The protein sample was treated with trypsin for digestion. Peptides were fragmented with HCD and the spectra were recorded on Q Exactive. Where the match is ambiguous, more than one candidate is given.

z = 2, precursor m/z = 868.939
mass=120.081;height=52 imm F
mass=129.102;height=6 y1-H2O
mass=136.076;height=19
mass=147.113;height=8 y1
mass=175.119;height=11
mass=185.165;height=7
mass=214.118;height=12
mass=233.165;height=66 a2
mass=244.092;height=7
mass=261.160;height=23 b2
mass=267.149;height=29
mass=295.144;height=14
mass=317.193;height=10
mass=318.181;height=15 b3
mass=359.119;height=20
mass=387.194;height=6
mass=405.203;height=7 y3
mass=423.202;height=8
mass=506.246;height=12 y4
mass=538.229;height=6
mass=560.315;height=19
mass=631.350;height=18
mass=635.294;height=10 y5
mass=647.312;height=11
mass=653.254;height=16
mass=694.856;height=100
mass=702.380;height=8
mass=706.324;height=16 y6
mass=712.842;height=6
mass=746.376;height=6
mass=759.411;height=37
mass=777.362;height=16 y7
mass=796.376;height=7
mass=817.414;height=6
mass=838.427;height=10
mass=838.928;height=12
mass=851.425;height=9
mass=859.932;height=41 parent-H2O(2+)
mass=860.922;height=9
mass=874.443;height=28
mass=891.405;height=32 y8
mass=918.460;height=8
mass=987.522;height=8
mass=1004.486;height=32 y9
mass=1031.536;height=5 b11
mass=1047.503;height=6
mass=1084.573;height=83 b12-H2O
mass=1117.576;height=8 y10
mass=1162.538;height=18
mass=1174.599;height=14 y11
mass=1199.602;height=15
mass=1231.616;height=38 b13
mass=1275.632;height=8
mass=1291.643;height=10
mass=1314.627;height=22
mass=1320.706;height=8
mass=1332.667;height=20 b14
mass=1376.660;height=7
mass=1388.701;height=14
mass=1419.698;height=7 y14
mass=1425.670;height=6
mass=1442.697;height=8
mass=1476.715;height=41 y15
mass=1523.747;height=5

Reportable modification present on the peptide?
None.

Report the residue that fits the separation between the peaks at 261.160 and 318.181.
The separation is 57.021, consistent with glycine (G) at residue mass 57.021.

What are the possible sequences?
1) FIGSTGGLLNAAETEEK, probability 99%